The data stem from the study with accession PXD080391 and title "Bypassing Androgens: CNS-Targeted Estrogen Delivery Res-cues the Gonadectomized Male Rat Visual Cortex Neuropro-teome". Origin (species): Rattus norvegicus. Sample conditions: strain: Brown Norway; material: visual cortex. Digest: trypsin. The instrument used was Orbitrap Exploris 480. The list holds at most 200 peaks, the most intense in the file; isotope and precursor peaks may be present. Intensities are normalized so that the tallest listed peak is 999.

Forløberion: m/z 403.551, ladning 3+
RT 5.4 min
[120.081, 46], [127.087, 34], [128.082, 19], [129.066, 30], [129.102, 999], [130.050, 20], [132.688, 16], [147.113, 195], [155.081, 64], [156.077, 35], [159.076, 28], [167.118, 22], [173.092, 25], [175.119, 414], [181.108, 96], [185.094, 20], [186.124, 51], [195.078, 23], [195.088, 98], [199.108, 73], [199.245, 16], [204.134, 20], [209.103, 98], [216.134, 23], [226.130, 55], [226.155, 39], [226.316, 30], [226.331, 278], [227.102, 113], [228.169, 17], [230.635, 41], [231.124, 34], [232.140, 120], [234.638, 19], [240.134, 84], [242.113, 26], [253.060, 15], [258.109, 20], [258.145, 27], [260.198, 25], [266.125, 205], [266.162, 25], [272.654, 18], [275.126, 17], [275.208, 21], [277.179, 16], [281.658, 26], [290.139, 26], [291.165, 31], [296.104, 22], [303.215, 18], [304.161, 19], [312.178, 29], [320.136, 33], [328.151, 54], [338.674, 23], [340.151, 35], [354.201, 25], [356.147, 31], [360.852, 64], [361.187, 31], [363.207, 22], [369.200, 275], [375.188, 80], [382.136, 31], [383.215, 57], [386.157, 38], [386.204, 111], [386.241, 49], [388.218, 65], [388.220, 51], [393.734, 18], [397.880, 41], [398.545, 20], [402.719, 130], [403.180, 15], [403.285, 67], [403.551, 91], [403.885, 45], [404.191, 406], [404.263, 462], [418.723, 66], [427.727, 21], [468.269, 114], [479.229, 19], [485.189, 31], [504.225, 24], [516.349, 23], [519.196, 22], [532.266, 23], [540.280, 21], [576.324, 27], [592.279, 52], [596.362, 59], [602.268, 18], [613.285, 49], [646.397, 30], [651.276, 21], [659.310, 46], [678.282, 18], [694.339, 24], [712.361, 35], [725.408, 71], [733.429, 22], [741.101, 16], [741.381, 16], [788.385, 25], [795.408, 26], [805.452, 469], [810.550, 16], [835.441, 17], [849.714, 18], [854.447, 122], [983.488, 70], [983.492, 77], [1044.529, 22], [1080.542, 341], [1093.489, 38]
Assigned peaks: y1 (175.119), y9 (1080.542), y3 (369.200), y7 (854.447), y2 (232.140), y4 (468.269), parent(3+) (403.551), y8 (983.492), y6 (725.408), y7-H2O(2+) (418.723), y9(3+) (360.852), y5 (596.362), b5 (613.285), parent(3+) isotope (403.885), parent-NH3(3+) (397.880), b2 (226.155), internal-PEE (356.147), y9(3+) isotope (361.187), internal-PEEE (485.189), y6-H2O(2+) (354.201), y9-NH3(2+) (532.266), y6(2+) (363.207), y7(2+) (427.727), y4(2+) (234.638), b6 (741.381)
Assignment: KPEEEKVHGR
ID confidence: 0.99
Formula: C51H85N17O17; Monoisotopic mass: 1207.6309 Da; Intensity explained: 26%; Backbone bonds with an ion: 9 of 9; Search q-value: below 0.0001; Protein: Protein FAM81A (Fam81a, D4A7T8); Organism: Rattus norvegicus